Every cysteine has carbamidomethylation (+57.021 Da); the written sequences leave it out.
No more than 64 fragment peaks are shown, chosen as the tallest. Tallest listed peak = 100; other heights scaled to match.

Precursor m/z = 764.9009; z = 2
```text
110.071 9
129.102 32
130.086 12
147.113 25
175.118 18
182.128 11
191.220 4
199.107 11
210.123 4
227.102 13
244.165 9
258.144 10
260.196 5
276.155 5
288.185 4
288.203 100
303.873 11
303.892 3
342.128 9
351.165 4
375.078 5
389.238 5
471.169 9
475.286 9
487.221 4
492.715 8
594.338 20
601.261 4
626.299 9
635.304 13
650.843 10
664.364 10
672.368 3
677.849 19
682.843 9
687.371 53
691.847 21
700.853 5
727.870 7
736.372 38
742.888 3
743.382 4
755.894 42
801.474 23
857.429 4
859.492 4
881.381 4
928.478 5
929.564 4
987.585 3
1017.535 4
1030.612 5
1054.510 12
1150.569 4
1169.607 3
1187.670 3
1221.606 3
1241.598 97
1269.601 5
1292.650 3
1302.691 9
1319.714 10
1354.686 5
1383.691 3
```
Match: VETLREEAPTDLR
P(correct): 90%
Modified residues: none
Formula: C64H109N19O24
Calculated monoisotopic mass: 1527.7893 Da
Mass error: -1.3 ppm
Matched intensity: 37%
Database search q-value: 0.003
From protein: BSD domain-containing protein 1 (BSDC1, Q9NW68)
Species: Homo sapiens
Measured neutral mass: 1527.787 Da
Stretches of unproven order: V1-E2, T3-E7, P9-D11
Fragment matches:
mz,ion
288.203,y2+
1241.598,b11+
755.894,prec-H2O++
677.849,b12++
175.118,y1+
650.843,y11++
1354.686,b12+
928.478,b8+
857.429,b7+
672.368,y6+

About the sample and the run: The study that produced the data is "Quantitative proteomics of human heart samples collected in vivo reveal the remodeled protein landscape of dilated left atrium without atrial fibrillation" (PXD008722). The sample originates from Homo sapiens. Sample conditions: material: right atrium biopsy; clinical group: mitral valve regurgitation; fraction: 1. The digestion used trypsin. Instrument used: Q Exactive. Fragmentation used: HCD.